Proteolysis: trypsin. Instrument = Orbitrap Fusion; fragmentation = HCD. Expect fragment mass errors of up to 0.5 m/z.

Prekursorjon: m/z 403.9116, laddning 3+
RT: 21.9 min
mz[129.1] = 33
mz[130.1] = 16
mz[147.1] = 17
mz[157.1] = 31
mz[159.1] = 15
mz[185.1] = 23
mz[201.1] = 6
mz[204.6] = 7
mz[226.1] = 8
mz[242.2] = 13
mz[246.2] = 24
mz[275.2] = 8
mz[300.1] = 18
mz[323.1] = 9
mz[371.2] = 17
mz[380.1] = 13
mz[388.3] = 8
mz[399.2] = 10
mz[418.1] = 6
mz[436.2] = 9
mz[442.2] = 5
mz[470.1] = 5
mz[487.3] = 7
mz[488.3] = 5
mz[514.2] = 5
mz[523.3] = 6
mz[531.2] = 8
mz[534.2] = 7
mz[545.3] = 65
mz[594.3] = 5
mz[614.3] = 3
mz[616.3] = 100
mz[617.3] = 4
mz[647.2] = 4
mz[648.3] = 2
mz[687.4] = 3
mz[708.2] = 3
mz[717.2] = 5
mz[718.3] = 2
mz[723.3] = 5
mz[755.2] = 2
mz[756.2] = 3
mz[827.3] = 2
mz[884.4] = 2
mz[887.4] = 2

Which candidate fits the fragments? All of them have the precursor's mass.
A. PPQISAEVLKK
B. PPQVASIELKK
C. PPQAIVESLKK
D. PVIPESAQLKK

The answer is PPQISAEVLKK, option A. How many b and y ions match? 12 for A, 6 for B, 5 for C and 3 for D.

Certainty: 99%
Annotation: {"y5+": 616.3, "y1-H2O+": 129.1, "y5-NH3++ or y5-H2O++": 300.1, "y1+": 147.1, "b4+": 436.2, "b3+": 323.1, "y2+": 275.2, "y3+": 388.3, "y4+": 487.3, "b4-H2O+": 418.1, "b5+": 523.3, "b6+": 594.3, "b7+": 723.3, "y5+ M+1": 617.3, "y6+": 687.4, "y8+": 887.4}